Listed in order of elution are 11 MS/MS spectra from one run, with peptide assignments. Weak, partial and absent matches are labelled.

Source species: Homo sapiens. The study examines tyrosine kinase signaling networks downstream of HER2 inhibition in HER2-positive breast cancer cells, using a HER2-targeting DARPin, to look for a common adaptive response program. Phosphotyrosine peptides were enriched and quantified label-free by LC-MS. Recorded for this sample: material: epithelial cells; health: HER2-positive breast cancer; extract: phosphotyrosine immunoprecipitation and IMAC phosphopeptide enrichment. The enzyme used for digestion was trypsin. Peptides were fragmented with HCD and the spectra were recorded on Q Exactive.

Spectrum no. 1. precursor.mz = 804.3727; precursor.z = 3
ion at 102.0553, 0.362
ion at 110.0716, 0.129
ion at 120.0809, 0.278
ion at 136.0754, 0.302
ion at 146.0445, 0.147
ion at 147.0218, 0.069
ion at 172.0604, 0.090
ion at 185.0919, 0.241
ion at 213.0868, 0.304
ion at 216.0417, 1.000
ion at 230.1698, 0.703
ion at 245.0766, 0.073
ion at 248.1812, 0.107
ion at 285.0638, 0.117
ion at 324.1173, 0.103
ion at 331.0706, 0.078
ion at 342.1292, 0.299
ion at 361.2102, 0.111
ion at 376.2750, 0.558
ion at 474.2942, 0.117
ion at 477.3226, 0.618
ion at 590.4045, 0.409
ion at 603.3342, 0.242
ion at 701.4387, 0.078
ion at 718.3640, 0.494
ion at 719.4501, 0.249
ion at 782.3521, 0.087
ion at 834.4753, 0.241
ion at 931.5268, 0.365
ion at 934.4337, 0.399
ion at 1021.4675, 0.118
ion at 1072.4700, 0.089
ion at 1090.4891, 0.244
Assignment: [TMT6plex]-MLEDSESSY[Phospho]EPDELTK[TMT6plex], probability 0.55 / [TMT6plex]-MLEDSESS[Phospho]YEPDELTK[TMT6plex], probability 0.40
Species: Homo sapiens
Fragment ions for the leading candidate: 102.0553 [immonium E], 136.0754 [immonium Y], 185.0919 [int. PD-CO], 213.0868 [int. PD], 216.0417 [immonium Y(ph)], 230.1698 [whole tag], 245.0766 [int. ED], 324.1173 [int. EPD-H2O], 331.0706 [int. SY[Phospho]], 342.1292 [int. EPD], 361.2102 [b1], 376.2750 [y1], 474.2942 [b2], 477.3226 [y2], 590.4045 [y3], 603.3342 [b3], 701.4387 [y4-H2O], 718.3640 [b4], 719.4501 [y4], 834.4753 [y5], 931.5268 [y6], 934.4337 [b6], 1021.4675 [b7], 1090.4891 [b8-H2O]

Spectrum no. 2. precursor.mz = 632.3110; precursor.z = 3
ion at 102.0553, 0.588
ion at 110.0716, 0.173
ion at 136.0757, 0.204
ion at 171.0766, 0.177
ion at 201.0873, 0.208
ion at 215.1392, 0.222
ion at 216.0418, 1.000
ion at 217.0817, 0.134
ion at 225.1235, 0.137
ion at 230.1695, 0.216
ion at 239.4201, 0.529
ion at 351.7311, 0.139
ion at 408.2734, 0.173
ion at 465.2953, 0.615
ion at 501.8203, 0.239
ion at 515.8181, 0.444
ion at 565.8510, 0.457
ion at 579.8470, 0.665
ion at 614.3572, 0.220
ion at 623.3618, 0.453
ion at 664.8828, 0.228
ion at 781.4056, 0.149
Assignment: [TMT6plex]-DK[TMT6plex]LNTQSTY[Phospho]SEA, probability 0.50 / [TMT6plex]-DK[TMT6plex]LNTQS[Phospho]TYSEA, probability 0.25 / [TMT6plex]-DK[TMT6plex]LNTQST[Phospho]YSEA, probability 0.15 / [TMT6plex]-DK[TMT6plex]LNTQSTYS[Phospho]EA, probability 0.05
Species: Homo sapiens
Fragment ions for the leading candidate: 102.0553 [immonium E], 136.0757 [immonium Y], 201.0873 [y2-H2O], 216.0418 [immonium Y(ph)], 217.0817 [int. SE], 230.1695 [whole tag], 351.7311 [b2++], 408.2734 [b3++], 465.2953 [b4++], 515.8181 [b5++], 579.8470 [b6++], 614.3572 [b7-H2O++], 623.3618 [b7++], 664.8828 [b8-H2O++]

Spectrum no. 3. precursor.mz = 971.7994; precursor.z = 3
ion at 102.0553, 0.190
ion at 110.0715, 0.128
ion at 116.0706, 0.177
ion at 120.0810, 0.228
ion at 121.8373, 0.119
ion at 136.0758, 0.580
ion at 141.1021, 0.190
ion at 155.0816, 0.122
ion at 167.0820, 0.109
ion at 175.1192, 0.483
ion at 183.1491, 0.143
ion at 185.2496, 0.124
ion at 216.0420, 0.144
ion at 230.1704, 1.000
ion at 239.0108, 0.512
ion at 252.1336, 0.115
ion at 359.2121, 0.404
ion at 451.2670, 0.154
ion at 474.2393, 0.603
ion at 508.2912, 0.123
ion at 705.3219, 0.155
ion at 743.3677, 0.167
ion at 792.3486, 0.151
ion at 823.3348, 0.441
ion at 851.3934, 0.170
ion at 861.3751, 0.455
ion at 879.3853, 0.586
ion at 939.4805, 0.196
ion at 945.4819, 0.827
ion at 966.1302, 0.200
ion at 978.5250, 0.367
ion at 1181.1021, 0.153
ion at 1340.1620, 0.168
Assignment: [TMT6plex]-EDSGSSSPPGVFLEK[TMT6plex]DY[Phospho]EIYR, probability 0.75 / [TMT6plex]-EDSGSSSPPGVFLEK[TMT6plex]DYEIY[Phospho]R, probability 0.10
Species: Homo sapiens
Fragment ions for the leading candidate: 102.0553 [immonium E], 120.0810 [immonium F], 136.0758 [immonium Y], 155.0816 [int. PG], 175.1192 [y1], 216.0420 [immonium Y(ph)], 230.1704 [whole tag], 252.1336 [int. PPG], 359.2121 [b1], 451.2670 [y3], 474.2393 [b2], 705.3219 [b5], 792.3486 [b6], 823.3348 [y5], 851.3934 [a7], 861.3751 [b7-H2O], 879.3853 [b7], 966.1302 [parent-NH3+++]

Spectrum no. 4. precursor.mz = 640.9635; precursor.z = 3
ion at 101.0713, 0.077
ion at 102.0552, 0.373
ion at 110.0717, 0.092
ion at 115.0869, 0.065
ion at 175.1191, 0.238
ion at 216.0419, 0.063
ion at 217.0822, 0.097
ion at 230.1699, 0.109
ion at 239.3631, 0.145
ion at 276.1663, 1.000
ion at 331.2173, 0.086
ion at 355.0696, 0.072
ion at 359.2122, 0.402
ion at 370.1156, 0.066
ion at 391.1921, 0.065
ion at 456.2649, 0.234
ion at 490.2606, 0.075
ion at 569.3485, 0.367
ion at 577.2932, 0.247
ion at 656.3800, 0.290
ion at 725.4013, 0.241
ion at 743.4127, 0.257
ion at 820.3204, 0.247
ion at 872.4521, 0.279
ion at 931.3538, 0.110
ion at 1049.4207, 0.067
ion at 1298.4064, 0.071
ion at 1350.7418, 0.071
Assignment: [TMT6plex]-EPLSSETQY[Phospho]SVDTR, probability 0.99
Chemical formula: C75[13C]4H127N19[15N]O33P
Mass error: -1.6 ppm
Cleavages seen: 12 of 13
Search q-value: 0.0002
Order not shown by the fragments: T7-Q8
Fragment ions: 101.0713 [immonium Q], 102.0552 [immonium E], 175.1191 [y1], 216.0419 [immonium Y(ph)], 217.0822 [int. SE], 230.1699 [whole tag], 276.1663 [y2], 331.2173 [a1], 359.2122 [b1], 391.1921 [y3], 456.2649 [b2], 490.2606 [y4], 569.3485 [b3], 577.2932 [y5], 656.3800 [b4], 725.4013 [b5-H2O], 743.4127 [b5], 820.3204 [y6], 872.4521 [b6], 931.3538 [y7-NH3], 1049.4207 [y8]

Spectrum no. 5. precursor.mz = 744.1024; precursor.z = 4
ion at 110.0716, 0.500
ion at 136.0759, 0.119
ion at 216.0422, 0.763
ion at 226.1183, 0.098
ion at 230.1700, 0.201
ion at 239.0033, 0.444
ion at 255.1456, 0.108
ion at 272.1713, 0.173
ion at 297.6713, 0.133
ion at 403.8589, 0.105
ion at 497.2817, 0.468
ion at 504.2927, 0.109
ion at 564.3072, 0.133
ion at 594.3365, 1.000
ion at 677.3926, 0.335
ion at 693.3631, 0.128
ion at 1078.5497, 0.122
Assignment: [TMT6plex]-QHS[Phospho]LPSSEHLGADGGLY[Phospho]QIPPQPR, probability 0.40
Fragment ions: 110.0716 [immonium H], 136.0759 [immonium Y], 216.0422 [immonium Y(ph)], 226.1183 [int. PQ], 230.1700 [whole tag], 255.1456 [y2-NH3], 272.1713 [y2], 297.6713 [y5++], 497.2817 [y4], 564.3072 [b3-H3PO4], 594.3365 [y5], 677.3926 [b4-H3PO4]

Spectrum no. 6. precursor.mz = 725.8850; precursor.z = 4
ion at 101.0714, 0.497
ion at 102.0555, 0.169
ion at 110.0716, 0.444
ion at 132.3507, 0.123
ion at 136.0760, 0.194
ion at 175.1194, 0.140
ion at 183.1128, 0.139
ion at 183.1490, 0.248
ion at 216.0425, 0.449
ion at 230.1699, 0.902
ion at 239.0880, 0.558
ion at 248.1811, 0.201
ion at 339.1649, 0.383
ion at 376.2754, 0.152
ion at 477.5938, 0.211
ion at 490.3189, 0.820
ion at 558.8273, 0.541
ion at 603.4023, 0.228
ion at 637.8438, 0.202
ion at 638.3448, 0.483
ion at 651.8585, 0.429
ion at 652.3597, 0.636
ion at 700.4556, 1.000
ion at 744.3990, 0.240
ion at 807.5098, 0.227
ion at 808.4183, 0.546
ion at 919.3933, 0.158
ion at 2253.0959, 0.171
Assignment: [TMT6plex]-GYK[TMT6plex]PPDEGPSEY[Phospho]QTIPLNK[TMT6plex], probability 0.70 / [TMT6plex]-GYK[TMT6plex]PPDEGPSEYQT[Phospho]IPLNK[TMT6plex], probability 0.20
Species: Homo sapiens
Fragment ions for the leading candidate: 101.0714 [immonium Q], 102.0555 [immonium E], 136.0760 [immonium Y], 216.0425 [immonium Y(ph)], 230.1699 [whole tag], 376.2754 [y1], 490.3189 [y2], 558.8273 [b6++], 603.4023 [y3], 651.8585 [b8++], 652.3597 [b8++ iso1], 700.4556 [y4], 807.5098 [b3], 808.4183 [b11++]

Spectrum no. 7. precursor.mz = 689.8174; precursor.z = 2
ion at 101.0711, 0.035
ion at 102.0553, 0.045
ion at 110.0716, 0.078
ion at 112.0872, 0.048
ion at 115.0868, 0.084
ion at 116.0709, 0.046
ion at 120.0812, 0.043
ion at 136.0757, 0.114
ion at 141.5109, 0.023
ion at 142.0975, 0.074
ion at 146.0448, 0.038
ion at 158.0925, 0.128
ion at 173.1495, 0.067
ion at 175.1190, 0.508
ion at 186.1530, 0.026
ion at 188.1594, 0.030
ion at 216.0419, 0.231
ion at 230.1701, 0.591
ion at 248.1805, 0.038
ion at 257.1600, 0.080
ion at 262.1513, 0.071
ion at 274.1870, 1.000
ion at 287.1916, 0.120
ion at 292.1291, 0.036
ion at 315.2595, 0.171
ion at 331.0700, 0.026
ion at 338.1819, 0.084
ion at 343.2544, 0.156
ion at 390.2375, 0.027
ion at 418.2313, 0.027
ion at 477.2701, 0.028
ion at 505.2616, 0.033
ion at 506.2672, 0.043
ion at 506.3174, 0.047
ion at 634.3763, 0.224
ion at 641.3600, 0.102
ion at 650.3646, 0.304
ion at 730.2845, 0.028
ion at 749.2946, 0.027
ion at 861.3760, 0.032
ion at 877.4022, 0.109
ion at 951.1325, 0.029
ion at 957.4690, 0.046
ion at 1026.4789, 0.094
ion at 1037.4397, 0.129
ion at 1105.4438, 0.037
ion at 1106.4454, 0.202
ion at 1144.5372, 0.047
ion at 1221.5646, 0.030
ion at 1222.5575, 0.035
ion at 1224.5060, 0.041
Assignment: [TMT6plex]-GMSY[Phospho]LEDVR, probability 0.99
Chemical formula: C53[13C]4H93N13[15N]O21PS
Mass error: -0.0 ppm
Cleavages seen: 6 of 8
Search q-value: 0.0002
Species: Homo sapiens
Order not shown by the fragments: Y4-L5, E6-D7
Fragment ions: 102.0553 [immonium E], 112.0872 [immonium R-NH3], 136.0757 [immonium Y], 158.0925 [y1-NH3], 175.1190 [y1], 216.0419 [immonium Y(ph)], 230.1701 [whole tag], 257.1600 [y2-NH3], 274.1870 [y2], 287.1916 [b1], 390.2375 [a2], 418.2313 [b2], 477.2701 [a3], 505.2616 [b3], 730.2845 [b4-H2O], 861.3760 [b5], 1105.4438 [b7]

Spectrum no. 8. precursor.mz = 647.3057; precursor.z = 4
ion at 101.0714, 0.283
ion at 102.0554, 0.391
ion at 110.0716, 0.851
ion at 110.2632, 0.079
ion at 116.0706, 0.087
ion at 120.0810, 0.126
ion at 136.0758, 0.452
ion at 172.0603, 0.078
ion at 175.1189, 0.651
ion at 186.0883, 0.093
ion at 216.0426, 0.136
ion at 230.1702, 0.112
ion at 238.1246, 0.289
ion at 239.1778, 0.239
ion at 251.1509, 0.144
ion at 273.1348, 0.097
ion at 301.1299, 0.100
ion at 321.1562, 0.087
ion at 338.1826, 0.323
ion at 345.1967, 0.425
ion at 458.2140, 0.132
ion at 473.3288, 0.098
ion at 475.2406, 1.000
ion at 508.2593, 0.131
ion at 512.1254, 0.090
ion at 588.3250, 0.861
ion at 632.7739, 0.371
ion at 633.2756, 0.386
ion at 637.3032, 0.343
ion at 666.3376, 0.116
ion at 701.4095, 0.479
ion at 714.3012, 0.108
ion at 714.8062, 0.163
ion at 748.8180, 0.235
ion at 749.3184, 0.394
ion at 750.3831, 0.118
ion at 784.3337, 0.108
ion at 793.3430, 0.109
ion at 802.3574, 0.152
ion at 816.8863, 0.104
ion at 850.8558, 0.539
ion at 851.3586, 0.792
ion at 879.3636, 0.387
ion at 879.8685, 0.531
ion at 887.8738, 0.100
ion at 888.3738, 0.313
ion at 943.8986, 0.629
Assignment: [TMT6plex]-DYEIY[Phospho]RDYSADGQLLHYR, probability 0.95 / [TMT6plex]-DYEIYRDY[Phospho]SADGQLLHYR, probability 0.05
Chemical formula: C110[13C]4H166N28[15N]O38P
Mass error: +5.6 ppm
Cleavages seen: 14 of 17
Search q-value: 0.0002
Species: Homo sapiens
Order not shown by the fragments: Y5-D7, S9-A10
Fragment ions for the leading candidate: 101.0714 [immonium Q], 102.0554 [immonium E], 110.0716 [immonium H], 136.0758 [immonium Y], 175.1189 [y1], 186.0883 [int. GQ], 216.0426 [immonium Y(ph)], 230.1702 [whole tag], 238.1246 [y3++], 251.1509 [int. LH], 273.1348 [int. HY-CO], 301.1299 [int. HY], 321.1562 [y2-NH3], 338.1826 [y2], 345.1967 [b1], 458.2140 [y3-NH3], 475.2406 [y3], 508.2593 [b2], 588.3250 [y4], 632.7739 [b7++], 633.2756 [b7++ iso1], 637.3032 [b3], 701.4095 [y5], 714.3012 [b8++], 714.8062 [b8++ iso1], 748.8180 [b9-H2O++], 749.3184 [b9-H2O++ iso1], 750.3831 [b4], 784.3337 [b10-H2O++], 793.3430 [b10++], 850.8558 [b11++], 851.3586 [b11++ iso1], 879.3636 [b12++], 879.8685 [b12++ iso1]

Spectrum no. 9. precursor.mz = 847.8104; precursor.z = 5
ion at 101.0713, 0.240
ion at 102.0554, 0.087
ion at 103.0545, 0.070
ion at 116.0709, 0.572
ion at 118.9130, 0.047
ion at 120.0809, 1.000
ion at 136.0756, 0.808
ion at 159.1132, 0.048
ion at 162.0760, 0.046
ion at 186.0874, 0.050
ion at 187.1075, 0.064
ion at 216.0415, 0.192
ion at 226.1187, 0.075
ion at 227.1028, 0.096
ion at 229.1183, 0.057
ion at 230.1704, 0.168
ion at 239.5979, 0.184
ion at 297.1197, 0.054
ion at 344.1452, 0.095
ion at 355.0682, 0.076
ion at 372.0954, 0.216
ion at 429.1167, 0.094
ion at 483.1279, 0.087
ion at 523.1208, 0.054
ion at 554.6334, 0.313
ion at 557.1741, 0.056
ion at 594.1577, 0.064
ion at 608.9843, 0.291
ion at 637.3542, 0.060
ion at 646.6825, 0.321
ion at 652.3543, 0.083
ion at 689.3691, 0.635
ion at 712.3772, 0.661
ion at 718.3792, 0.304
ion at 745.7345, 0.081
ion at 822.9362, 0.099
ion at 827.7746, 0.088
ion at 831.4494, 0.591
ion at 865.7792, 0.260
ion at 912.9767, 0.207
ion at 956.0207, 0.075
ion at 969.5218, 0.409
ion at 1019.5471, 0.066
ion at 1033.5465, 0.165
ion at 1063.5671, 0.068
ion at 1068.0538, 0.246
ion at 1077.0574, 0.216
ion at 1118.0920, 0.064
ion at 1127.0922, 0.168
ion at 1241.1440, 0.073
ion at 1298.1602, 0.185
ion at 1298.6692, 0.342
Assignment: [TMT6plex]-EK[TMT6plex]AEERPTFDYLQSVLDDFYTATEGQY[Phospho]QQQP, probability 0.30 / [TMT6plex]-EK[TMT6plex]AEERPTFDYLQSVLDDFY[Phospho]TATEGQYQQQP, probability 0.30
Fragment ions for the leading candidate: 101.0713 [immonium Q], 102.0554 [immonium E], 116.0709 [y1], 120.0809 [immonium F], 136.0756 [immonium Y], 159.1132 [int. SV-CO], 186.0874 [int. GQ], 187.1075 [int. SV], 216.0415 [immonium Y(ph)], 226.1187 [y2-H2O], 227.1028 [y2-NH3], 229.1183 [int. LD], 230.1704 [whole tag], 344.1452 [int. LDD], 372.0954 [int. QY[Phospho]], 429.1167 [int. GQY[Phospho]], 554.6334 [b10+++], 557.1741 [int. GQY[Phospho]Q], 608.9843 [b11+++], 646.6825 [b12+++], 689.3691 [b13+++], 718.3792 [b14+++], 822.9362 [b10-NH3++], 831.4494 [b10++], 865.7792 [b18+++], 912.9767 [b11++], 969.5218 [b12++], 1033.5465 [b13++], 1068.0538 [b14-H2O++], 1077.0574 [b14++], 1118.0920 [b15-NH3++], 1298.1602 [b18++], 1298.6692 [b18++ iso1]

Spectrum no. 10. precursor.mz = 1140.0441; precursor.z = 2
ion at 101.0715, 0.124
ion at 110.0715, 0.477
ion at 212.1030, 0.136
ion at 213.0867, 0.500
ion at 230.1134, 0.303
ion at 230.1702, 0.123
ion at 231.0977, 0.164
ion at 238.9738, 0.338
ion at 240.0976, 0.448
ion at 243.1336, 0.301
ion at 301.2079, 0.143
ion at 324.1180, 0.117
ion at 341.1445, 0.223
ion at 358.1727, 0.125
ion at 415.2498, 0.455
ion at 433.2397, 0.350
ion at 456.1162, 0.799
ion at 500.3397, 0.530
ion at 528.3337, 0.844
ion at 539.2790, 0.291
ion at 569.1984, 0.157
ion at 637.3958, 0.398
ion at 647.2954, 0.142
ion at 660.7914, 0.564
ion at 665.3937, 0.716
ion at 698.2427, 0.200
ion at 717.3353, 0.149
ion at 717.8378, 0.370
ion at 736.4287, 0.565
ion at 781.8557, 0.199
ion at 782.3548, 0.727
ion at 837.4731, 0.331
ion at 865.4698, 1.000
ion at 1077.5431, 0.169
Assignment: [TMT6plex]-ANLHAEPDY[Phospho]LEVLEQQT, probability 0.99
Chemical formula: C94[13C]4H153N23[15N]O36P
Mass error: +0.7 ppm
Cleavages seen: 10 of 16
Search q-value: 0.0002
Species: Homo sapiens
Order not shown by the fragments: P7-D8, V12-T17
Fragment ions: 101.0715 [immonium Q], 110.0715 [immonium H], 213.0867 [int. PD], 230.1134 [y2-H2O], 230.1702 [whole tag], 231.0977 [y2-NH3], 243.1336 [int. LE], 301.2079 [b1], 358.1727 [y3-H2O], 415.2498 [b2], 456.1162 [int. PDY[Phospho]], 500.3397 [a3], 528.3337 [b3], 539.2790 [b8++], 569.1984 [int. PDY[Phospho]L], 637.3958 [a4], 660.7914 [b9++], 665.3937 [b4], 698.2427 [int. PDY[Phospho]LE], 717.3353 [b10++], 736.4287 [b5], 781.8557 [b11++], 837.4731 [a6], 865.4698 [b6], 1077.5431 [b8]

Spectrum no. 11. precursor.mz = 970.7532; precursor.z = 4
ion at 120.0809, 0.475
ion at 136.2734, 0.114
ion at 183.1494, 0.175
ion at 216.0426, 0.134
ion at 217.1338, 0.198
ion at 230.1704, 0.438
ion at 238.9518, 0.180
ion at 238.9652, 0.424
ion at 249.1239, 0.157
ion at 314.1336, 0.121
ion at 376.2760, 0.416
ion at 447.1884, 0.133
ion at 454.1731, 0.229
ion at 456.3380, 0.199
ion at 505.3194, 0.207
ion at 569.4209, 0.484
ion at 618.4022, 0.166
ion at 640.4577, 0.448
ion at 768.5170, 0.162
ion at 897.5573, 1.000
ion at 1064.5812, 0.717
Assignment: [TMT6plex]-LLIAQEPLY[Phospho]QC[Carbamidomethyl]LVTTETFETGVPFSDLEK[TMT6plex], probability 0.65 / [TMT6plex]-LLIAQEPLYQC[Carbamidomethyl]LVT[Phospho]TETFETGVPFSDLEK[TMT6plex], probability 0.05 / [TMT6plex]-LLIAQEPLYQC[Carbamidomethyl]LVTTET[Phospho]FETGVPFSDLEK[TMT6plex], probability 0.05 / [TMT6plex]-LLIAQEPLYQC[Carbamidomethyl]LVTT[Phospho]ETFETGVPFSDLEK[TMT6plex], probability 0.05
Species: Homo sapiens
Fragment ions for the leading candidate: 120.0809 [immonium F], 216.0426 [immonium Y(ph)], 230.1704 [whole tag], 249.1239 [int. TF], 376.2760 [y1], 447.1884 [int. PFSD], 454.1731 [int. PLY[Phospho]], 456.3380 [b2], 505.3194 [y2], 569.4209 [b3], 618.4022 [y3], 640.4577 [b4], 768.5170 [b5], 897.5573 [b6], 1064.5812 [y7]